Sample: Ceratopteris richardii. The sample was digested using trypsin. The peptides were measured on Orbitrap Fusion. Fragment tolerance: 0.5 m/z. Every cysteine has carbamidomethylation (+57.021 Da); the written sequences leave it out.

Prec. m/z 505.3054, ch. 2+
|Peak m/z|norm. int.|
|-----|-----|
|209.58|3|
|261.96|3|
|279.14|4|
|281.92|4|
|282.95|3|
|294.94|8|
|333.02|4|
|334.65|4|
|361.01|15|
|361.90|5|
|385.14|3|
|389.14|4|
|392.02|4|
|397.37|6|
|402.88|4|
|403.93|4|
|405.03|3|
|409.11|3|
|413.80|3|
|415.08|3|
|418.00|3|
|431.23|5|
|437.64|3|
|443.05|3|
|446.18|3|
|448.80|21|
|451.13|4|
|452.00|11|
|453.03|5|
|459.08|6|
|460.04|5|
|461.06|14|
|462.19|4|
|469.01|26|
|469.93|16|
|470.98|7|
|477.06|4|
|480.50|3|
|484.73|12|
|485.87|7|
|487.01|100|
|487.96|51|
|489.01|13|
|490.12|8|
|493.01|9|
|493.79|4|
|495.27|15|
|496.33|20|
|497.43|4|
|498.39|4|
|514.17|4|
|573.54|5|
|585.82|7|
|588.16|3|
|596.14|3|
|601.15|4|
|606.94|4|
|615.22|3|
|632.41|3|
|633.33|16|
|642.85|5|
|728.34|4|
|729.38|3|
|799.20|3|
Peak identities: 385.14 -> y3 | 448.80 -> y8(2+) | 728.34 -> y6
Peptide matches:
1. LPALTEPIR [0.90]
Modified residues: none
Elemental formula: C46H80N12O13
Mass error: -0.5 ppm
Explained intensity: 5%
Species: Ceratopteris richardii
Neutral mass: 1008.596 Da